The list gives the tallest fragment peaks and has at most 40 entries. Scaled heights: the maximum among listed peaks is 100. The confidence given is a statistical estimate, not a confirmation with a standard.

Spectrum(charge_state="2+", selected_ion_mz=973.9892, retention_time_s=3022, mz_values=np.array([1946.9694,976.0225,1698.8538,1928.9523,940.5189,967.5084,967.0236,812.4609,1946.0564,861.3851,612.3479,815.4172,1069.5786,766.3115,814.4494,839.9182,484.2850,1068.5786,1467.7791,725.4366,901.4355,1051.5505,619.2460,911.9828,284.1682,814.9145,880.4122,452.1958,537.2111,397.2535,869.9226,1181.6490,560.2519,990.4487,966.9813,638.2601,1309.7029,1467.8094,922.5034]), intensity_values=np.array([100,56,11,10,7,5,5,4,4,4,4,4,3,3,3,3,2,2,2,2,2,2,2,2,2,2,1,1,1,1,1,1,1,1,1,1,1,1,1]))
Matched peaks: y2 = 284.1682; y3 = 397.2535; y4 = 484.2850; b5 = 537.2111; y6 = 612.3479; b6 = 638.2601; y7 = 725.4366; b7 = 766.3115; y8 = 812.4609; b8-18 = 861.3851; y9-18 = 922.5034; y9 = 940.5189; b9-17 = 990.4487; y10-17 = 1051.5505; y10 = 1068.5786; y11 = 1181.6490; y12 = 1309.7029; y14 = 1467.7791; y16 = 1698.8538; parent = 1946.9694
Peptide: FTAC[+57.0215]GTQIQQSLGASLHK
Match probability: 99%
Runners-up: n/a
Formula: C83H135N25O27S | Monoisotopic mass: 1945.9680 Da | Share of listed intensity explained: 59% | Observed mass: 1945.964 Da

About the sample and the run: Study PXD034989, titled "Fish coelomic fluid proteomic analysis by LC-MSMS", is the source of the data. Peptides were produced with trypsin as the protease. Instrument of acquisition: timsTOF Pro.